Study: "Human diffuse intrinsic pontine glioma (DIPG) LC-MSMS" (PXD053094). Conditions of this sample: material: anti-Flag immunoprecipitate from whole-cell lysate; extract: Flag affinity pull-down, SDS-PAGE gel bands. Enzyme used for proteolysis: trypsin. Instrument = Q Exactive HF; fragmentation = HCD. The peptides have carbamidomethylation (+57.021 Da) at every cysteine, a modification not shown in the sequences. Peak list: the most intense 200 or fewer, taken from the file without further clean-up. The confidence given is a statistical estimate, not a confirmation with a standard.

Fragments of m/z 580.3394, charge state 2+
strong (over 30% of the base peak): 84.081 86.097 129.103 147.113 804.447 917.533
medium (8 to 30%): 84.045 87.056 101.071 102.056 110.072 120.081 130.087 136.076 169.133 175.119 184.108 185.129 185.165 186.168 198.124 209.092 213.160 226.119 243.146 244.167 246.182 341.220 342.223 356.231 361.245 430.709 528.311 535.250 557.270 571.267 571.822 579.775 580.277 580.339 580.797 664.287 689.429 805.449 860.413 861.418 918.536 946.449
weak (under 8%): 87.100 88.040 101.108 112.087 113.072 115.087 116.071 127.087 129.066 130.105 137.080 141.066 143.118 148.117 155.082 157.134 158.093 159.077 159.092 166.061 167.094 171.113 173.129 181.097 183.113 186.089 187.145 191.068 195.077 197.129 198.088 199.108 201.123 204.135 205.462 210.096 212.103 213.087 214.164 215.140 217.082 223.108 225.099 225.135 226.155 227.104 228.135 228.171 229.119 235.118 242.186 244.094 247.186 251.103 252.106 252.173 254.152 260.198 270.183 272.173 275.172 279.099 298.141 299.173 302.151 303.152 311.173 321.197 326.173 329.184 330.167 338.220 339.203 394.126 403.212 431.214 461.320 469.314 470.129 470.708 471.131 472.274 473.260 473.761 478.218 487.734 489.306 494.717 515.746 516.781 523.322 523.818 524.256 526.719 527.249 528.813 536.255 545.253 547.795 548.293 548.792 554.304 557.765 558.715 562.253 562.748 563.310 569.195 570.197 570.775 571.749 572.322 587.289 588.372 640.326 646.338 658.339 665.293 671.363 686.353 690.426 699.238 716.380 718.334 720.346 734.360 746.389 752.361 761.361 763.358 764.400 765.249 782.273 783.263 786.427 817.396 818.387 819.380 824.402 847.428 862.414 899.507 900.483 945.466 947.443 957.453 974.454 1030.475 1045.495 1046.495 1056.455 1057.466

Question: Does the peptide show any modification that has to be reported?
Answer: No.

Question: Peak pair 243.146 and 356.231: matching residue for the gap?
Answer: gap=113.085; residue=leucine or isoleucine (L/I); residue mass=113.084

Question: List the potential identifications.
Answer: NKLDTVQTLK (confidence 0.99)

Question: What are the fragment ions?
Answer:
86.097 L/I immonium
129.103 y1-H2O
917.533 y8
147.113 y1
804.447 y7
84.081 K-NH3 immonium
580.339 p²⁺
226.119 b2-NH3
243.146 b2
130.087 y1-NH3
918.536 y8 M+1
84.045 Q-NH3 immonium
101.071 Q immonium
356.231 b3
87.056 a1
805.449 y7 M+1
689.429 y6
361.245 y3
571.822 p-NH3²⁺
523.322 y9²⁺
260.198 y2
87.100 L/I immonium M+1
489.306 y4
572.322 p-NH3²⁺ M+1
225.135 b2-H2O
338.220 b3-H2O
339.203 b3-NH3
130.105 y1-H2O M+1
88.040 D immonium
900.483 b8
148.117 y1 M+1
588.372 y5
472.274 y4-NH3
523.818 y9²⁺ M+1
330.167 LDT internal
311.173 TVQ-H2O internal
101.108 K immonium
329.184 TVQ internal
242.186 y2-H2O

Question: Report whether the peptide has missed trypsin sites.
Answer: Yes, 1: after K2.

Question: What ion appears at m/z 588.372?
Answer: m/z 588.372 is y5: the last 5 residues (VQTLK), charge 1+.

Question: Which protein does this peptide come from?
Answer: S1 RNA-binding domain-containing protein 1 (SRBD1, Q8N5C6), residues 103 to 112.

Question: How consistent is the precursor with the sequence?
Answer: theoretical_mz=580.3377; error=+2.9 ppm.